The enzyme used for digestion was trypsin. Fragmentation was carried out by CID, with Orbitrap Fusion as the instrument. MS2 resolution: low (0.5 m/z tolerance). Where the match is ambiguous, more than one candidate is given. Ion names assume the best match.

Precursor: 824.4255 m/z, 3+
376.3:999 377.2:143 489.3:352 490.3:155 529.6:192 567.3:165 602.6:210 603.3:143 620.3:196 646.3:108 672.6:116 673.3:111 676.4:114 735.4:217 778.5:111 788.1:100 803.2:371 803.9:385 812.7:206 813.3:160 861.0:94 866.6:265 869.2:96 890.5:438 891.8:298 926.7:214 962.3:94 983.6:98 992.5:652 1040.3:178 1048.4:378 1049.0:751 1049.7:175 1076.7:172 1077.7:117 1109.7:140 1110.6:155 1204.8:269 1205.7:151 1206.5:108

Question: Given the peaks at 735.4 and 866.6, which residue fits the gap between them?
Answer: Gap 131.2: methionine (M), residue mass 131.0.

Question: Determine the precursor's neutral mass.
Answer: 2470.255 Da, from (m/z − 1.00728) × 3.

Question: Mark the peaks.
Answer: [(376.3, "y1"), (489.3, "y2"), (620.3, "y3"), (735.4, "y4"), (866.6, "y5"), (1109.7, "y7"), (676.4, "b4"), (890.5, "b6"), (1076.7, "b8"), (567.3, "b9 2+"), (1204.8, "b10"), (646.3, "b11 2+"), (803.2, "b14 2+"), (869.2, "b15 2+"), (926.7, "b16 2+"), (1048.4, "b18 2+"), (377.2, "y1 isotope"), (490.3, "y2 isotope"), (1077.7, "b8 isotope"), (1205.7, "b10 isotope")]

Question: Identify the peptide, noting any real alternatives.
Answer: (+229.16)-SLVM(+15.99)TLGEGASANEMDMLK(+229.16) (very high)

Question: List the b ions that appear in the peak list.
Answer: b4, b6, b8, b9, b10, b11, b14, b15, b16 and b18.

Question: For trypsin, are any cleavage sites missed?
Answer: The peptide contains none.

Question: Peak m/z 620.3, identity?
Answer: Peak at m/z 620.3, assigned y3: the last 3 residues (MLK), charge 1+.